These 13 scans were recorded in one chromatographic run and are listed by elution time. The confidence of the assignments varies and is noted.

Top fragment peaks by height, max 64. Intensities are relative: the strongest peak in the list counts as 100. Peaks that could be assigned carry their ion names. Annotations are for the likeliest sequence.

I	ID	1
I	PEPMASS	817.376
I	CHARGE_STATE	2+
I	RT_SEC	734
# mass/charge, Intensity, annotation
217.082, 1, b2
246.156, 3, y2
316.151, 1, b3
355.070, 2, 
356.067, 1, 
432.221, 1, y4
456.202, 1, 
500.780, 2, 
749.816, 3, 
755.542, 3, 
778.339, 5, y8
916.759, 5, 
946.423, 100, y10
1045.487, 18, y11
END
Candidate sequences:
#1 SEVNSAVPASGSDADAR via the M+1 peak | strong
Calculated mass: 1631.7387 Da; Taxon: Chlamydomonas reinhardtii; Order not shown by the fragments: S1-E2, N4-A6, P8-A9, S10-D13, A14-D15, A16-R17

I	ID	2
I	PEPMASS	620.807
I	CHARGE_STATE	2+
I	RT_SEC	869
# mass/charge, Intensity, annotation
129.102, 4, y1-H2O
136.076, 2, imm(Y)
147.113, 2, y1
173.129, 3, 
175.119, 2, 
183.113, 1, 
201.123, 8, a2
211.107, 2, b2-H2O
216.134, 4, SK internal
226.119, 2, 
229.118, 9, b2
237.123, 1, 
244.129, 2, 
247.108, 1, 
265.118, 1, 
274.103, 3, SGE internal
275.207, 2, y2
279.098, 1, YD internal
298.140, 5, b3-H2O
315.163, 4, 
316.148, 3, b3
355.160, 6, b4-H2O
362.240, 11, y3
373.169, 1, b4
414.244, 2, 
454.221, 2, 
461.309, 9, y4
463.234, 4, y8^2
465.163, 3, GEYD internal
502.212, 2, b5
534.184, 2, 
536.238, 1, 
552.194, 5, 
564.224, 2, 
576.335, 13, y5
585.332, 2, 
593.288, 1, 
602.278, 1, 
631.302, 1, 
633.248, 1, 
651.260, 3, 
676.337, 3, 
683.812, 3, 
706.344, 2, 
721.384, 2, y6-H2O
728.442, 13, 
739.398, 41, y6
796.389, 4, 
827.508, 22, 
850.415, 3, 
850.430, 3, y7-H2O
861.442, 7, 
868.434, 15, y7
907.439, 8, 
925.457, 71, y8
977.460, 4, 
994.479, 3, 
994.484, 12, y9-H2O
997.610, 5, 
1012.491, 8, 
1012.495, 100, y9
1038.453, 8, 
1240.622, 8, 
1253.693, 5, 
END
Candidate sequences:
#1 (+27.99)-SISGEYDVSKK | strong
Calculated mass: 1239.5983 Da; Order not shown by the fragments: S1-I2

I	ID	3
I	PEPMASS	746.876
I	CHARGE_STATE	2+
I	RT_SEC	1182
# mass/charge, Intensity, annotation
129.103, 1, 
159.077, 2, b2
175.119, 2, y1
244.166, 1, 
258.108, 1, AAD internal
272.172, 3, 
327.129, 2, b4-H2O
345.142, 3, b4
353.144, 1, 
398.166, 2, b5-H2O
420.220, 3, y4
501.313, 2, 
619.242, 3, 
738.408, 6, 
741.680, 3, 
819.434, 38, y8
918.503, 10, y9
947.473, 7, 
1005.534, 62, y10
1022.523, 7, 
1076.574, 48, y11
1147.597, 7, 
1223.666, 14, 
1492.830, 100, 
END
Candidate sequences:
#1 SAADAASVATNLSASR via the M+1 peak | very strong
Calculated mass: 1490.7325 Da; Taxon: Chlamydomonas reinhardtii; Order not shown by the fragments: S1-A2, A3-D4, A9-L12, S13-S15

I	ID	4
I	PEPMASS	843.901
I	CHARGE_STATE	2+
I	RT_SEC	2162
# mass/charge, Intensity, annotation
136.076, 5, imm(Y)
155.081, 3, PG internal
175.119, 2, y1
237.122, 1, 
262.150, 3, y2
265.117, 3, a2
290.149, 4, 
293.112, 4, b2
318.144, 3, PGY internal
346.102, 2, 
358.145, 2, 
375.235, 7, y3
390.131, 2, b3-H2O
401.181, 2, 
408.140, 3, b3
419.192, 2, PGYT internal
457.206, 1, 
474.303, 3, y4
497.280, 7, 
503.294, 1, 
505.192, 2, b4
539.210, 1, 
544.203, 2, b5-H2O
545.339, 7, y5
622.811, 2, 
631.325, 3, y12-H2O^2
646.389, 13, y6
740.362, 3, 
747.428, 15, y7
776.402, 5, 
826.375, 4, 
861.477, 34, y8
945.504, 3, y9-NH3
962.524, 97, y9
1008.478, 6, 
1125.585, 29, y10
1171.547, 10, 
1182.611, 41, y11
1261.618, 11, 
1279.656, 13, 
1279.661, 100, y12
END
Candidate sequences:
#1 (+27.99)-TYDPGYTNTTAVISR | strong
Calculated mass: 1685.7897 Da; Taxon: Chlamydomonas reinhardtii; Order not shown by the fragments: T1-Y2

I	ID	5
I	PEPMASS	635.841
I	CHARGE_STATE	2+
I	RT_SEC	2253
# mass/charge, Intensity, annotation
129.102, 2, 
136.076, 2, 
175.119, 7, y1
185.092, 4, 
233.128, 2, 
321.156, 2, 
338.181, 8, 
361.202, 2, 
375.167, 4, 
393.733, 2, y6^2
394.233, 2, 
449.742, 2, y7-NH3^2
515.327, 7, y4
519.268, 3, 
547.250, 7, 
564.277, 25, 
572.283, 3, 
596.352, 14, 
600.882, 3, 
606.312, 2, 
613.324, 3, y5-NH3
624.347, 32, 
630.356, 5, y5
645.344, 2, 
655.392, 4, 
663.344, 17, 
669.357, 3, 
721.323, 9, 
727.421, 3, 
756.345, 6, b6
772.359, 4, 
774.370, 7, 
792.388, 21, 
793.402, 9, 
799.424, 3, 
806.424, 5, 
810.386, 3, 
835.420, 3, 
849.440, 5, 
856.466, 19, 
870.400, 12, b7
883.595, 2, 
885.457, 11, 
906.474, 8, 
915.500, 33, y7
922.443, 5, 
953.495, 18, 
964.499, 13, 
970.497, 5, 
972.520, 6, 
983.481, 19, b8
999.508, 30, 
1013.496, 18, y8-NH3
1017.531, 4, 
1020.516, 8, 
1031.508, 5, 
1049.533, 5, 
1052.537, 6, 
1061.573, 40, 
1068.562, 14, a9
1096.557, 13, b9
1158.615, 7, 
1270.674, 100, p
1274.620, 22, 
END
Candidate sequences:
#1 (+27.99)-VLDERDNLIR | strong
Calculated mass: 1269.6677 Da; Taxon: Chlamydomonas reinhardtii; Order not shown by the fragments: V1-D3

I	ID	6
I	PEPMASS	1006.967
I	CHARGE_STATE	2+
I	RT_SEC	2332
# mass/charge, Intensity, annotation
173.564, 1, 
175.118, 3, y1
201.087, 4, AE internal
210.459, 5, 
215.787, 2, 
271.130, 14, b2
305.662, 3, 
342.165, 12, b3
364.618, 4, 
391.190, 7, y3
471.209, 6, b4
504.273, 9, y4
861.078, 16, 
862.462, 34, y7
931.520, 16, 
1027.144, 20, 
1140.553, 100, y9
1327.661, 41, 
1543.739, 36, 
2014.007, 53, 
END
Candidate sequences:
#1 (+27.99)-ELAETDSVYDTEKLSER | strong
Calculated mass: 2011.9222 Da; Order not shown by the fragments: E1-L2, T5-V8, Y9-D10, T11-K13, S15-E16

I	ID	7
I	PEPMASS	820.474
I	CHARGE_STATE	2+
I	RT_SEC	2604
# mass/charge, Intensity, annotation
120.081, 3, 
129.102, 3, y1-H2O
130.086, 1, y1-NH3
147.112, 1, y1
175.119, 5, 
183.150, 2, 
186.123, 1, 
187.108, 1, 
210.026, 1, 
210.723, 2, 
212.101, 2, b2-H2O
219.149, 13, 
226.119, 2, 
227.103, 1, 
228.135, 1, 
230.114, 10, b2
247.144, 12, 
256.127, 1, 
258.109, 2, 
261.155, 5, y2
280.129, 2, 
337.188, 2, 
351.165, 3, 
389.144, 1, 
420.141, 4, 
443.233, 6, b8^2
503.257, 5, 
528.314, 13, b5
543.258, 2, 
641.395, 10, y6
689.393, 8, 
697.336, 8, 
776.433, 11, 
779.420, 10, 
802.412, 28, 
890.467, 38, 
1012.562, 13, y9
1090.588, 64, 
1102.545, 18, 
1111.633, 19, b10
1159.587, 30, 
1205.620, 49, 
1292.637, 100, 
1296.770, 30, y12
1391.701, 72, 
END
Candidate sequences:
#1 TQIGKVEEILGPINK via the M+1 peak | very strong
Calculated mass: 1637.9352 Da; Taxon: Chlamydomonas reinhardtii; Order not shown by the fragments: T1-Q2, G4-K5, G11-I13

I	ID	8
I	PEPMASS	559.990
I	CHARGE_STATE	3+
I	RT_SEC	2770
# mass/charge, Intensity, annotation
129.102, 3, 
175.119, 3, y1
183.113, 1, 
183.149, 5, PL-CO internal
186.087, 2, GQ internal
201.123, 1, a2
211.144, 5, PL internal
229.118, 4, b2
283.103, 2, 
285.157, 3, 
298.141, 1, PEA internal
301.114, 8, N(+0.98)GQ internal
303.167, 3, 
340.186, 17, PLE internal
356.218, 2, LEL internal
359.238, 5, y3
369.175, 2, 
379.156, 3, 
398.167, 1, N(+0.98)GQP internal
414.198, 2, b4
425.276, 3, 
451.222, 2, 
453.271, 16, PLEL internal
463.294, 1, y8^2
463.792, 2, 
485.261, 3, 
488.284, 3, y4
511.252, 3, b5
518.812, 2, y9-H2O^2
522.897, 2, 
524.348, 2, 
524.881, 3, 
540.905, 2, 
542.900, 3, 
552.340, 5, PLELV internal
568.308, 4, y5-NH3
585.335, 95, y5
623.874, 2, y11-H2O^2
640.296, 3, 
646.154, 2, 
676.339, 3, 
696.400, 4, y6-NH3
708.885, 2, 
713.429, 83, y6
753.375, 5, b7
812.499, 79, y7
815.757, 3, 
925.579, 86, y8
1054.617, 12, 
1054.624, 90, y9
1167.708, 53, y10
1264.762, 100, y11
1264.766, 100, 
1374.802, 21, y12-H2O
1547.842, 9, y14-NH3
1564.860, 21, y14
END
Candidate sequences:
#1 LN(+0.98)GQPLELVKPEALR | very strong
Calculated mass: 1676.9461 Da; Taxon: Chlamydomonas reinhardtii; Order not shown by the fragments: G3-Q4, A13-L14

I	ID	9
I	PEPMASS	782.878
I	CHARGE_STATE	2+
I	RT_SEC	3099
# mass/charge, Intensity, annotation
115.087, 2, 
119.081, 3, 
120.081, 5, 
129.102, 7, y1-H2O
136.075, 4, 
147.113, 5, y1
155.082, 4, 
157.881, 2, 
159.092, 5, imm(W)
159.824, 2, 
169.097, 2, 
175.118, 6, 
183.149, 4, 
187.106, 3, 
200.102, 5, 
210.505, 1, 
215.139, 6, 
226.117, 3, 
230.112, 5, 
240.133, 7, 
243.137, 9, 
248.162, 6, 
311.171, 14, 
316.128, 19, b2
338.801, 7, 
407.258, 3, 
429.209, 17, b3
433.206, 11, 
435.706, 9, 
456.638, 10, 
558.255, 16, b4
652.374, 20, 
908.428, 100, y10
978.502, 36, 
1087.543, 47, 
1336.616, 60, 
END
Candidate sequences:
#1 (+27.99)-TWIEVSGSSASDVAK | weak

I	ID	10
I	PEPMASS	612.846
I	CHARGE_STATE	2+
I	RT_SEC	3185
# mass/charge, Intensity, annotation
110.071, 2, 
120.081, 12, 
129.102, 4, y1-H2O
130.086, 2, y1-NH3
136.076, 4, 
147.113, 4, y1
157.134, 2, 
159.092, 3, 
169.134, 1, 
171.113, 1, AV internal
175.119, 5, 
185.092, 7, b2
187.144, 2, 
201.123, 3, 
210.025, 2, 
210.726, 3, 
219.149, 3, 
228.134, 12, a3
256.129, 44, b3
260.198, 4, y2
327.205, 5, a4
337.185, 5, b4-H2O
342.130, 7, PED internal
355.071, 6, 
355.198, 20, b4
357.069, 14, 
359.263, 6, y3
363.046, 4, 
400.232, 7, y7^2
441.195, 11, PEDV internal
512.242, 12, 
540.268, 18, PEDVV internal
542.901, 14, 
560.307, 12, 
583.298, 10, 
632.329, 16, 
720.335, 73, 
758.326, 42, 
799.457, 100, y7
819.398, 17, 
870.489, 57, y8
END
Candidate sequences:
#1 (+27.99)-VGAVAPEDVVIK | strong
Calculated mass: 1223.6762 Da; Taxon: Chlamydomonas reinhardtii; Order not shown by the fragments: V1-G2, P6-V9

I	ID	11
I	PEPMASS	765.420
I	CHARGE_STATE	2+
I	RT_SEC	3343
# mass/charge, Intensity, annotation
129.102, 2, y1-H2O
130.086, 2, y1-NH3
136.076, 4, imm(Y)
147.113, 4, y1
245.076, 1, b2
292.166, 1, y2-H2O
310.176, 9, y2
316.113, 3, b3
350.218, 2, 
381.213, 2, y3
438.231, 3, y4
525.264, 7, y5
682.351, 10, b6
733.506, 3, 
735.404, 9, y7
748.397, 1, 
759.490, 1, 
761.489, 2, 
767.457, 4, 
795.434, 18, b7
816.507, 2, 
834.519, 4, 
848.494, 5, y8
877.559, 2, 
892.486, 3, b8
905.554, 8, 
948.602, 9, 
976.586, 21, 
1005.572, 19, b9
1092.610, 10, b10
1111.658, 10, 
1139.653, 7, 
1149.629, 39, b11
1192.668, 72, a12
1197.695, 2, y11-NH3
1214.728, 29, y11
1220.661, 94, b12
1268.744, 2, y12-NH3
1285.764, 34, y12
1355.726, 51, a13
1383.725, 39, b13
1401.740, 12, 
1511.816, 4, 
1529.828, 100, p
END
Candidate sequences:
#1 (+27.99)-TDAPLRLPISGAYK | strong
Calculated mass: 1528.8249 Da; Order not shown by the fragments: T1-D2, P4-R6

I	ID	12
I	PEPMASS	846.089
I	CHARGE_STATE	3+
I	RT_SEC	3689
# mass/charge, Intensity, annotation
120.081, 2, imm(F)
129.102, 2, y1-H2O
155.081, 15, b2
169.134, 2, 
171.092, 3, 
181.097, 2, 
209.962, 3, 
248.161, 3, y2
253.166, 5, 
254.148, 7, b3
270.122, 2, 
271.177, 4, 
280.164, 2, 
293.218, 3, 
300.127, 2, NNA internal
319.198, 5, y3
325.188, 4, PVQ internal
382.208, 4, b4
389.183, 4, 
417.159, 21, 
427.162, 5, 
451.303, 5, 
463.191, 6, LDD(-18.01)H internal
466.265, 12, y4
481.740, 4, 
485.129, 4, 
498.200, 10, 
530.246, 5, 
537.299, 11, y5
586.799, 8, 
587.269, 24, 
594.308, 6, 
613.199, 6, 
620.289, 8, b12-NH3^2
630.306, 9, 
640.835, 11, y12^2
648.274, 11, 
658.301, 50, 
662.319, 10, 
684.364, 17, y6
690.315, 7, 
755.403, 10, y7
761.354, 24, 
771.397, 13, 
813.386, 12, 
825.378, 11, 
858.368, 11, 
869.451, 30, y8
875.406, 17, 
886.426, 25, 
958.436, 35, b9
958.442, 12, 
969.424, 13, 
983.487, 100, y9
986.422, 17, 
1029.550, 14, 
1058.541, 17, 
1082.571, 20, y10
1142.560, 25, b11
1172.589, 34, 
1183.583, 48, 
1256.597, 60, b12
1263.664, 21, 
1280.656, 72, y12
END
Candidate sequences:
#1 GPVQNLDD(-18.01)HLANPTVNNAFAFATK | weak
#2 GPVQNLD(-18.01)DHLANPTVNNAFAFATK | weak
Same sequence; the site is what is uncertain.

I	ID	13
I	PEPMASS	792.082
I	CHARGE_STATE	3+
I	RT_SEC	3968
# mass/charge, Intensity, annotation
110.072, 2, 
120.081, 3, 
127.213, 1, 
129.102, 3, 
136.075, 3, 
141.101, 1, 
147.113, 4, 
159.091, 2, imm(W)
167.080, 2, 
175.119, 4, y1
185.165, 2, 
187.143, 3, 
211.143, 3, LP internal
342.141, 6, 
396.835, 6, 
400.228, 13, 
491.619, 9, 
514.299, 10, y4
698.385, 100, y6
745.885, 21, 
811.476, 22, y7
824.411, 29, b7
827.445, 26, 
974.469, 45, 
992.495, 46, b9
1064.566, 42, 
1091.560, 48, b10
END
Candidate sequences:
#1 ESWRPPAPAVLDN(+0.98)GALPSPLER via the M+1 peak | weak
#2 ESWRPPAPAVLDNGALPSPLER via the M+2 peak | very weak
A deamidated peptide is hard to tell from a heavier isotope of the unmodified one.
Taxon: Chlamydomonas reinhardtii

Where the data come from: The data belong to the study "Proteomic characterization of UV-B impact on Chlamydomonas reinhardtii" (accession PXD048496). This one is from Chlamydomonas reinhardtii. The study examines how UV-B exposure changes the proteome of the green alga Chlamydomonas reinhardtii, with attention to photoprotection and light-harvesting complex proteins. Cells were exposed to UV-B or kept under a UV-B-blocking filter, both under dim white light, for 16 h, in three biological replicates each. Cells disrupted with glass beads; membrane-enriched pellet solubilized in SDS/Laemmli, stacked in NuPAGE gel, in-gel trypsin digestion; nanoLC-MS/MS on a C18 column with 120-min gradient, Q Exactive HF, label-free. Conditions of this sample: material: cells, membrane-enriched pellet; treatment: control (UV-B blocked); time: 16 h; medium: High Salt Medium. Cleaved with trypsin. Measured on Q Exactive HF.